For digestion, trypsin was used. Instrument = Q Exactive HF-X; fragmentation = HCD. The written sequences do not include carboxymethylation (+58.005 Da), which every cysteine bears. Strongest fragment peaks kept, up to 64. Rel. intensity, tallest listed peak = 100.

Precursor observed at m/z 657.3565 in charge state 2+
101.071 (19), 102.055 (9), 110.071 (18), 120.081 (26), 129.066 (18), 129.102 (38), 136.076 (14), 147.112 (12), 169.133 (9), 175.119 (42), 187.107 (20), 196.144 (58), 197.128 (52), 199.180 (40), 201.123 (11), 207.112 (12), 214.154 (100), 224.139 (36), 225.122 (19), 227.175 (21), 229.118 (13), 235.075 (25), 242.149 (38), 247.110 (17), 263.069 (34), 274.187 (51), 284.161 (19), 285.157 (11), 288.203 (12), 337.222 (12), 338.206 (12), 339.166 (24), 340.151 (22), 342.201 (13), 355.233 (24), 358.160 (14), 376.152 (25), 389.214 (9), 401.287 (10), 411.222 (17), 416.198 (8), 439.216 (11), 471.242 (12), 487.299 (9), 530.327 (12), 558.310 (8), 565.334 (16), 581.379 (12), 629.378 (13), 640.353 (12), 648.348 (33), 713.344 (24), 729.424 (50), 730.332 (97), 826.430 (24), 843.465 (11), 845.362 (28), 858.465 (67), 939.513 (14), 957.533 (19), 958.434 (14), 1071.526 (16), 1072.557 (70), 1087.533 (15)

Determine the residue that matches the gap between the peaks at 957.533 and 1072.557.
Gap 115.024: aspartate (D), residue mass 115.027.

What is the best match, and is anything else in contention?
  QIDVEAQEILR	0.99

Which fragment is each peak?
y1	175.119
y2	288.203
y3	401.287
y4	530.327
y6	729.424
y7	858.465
y8	957.533
y9	1072.557
b2	242.149
b2-H2O	224.139
b2-NH3	225.122
b3-H2O	339.166
b3-NH3	340.151
b4-NH3	439.216
a1	101.071
a2	214.154
prec-H2O 2+	648.348
imm. E	102.055
Apparently also in the isolation window: TCLLISYTTNK [z=2] - y1 147.112, b2 263.069, b3 376.152, y6 713.344, y7 826.430, y8 939.513